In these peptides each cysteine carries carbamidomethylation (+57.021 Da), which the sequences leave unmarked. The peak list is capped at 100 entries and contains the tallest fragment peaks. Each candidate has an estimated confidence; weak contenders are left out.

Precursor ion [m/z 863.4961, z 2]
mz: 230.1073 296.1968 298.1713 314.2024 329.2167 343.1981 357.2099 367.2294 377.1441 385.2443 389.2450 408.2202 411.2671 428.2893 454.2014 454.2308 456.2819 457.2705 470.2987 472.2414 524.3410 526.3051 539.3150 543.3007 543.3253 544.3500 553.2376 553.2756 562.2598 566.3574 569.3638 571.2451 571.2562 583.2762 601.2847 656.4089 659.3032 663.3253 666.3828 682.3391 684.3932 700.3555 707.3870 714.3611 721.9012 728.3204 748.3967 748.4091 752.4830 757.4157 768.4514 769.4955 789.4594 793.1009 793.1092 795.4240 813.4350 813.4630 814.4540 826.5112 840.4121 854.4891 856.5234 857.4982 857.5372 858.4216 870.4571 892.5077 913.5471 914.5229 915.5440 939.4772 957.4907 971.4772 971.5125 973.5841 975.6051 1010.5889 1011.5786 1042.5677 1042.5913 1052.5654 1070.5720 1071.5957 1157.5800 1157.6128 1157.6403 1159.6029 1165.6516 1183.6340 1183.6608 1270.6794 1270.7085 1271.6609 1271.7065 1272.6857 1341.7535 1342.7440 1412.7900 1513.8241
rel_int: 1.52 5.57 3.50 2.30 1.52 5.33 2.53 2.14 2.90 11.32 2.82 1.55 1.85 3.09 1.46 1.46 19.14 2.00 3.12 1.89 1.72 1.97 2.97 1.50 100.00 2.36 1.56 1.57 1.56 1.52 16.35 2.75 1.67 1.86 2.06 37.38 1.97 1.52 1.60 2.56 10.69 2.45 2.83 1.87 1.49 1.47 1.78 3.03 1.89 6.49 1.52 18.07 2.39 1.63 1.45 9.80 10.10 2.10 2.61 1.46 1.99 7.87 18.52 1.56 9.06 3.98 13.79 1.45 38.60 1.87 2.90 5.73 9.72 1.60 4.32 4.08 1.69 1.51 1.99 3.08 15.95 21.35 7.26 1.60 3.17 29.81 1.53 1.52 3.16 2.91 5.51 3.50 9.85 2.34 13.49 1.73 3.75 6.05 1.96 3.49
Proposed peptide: VITAALDEGSILPGITR - 99%
Elemental formula: C76H132N20O25; Intensity explained: 74%; Species: Candidatus Lokiarchaeum; Precursor neutral mass: 1724.978 Da; Order taken from the database: V1-I2, T3-A4, P13-R17
Marked peaks:
  543.33 y5
  656.41 y6
  769.50 y7
  856.52 y8
  913.55 y9
  1042.59 y10
  1157.61 y11
  1270.71 y12
  1513.82 y15
  757.42 y15++
  385.24 b4
  456.28 b5
  569.36 b6
  684.39 b7
  813.44 b8
  870.46 b9
  957.49 b10
  1070.57 b11
  1183.66 b12
  748.41 y15-H2O++
  296.20 b3-H2O
  367.23 b4-H2O
  666.38 b7-H2O
  795.42 b8-H2O
  939.48 b10-H2O
  1052.57 b11-H2O
  1165.65 b12-H2O
  428.29 a5
  854.49 precursor-H2O++
  1271.71 y12 13C

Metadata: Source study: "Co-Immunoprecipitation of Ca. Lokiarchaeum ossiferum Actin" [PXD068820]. The sample was obtained from Candidatus Lokiarchaeum ossiferum. Proteins were proteolysed with trypsin. Instrument: timsTOF HT.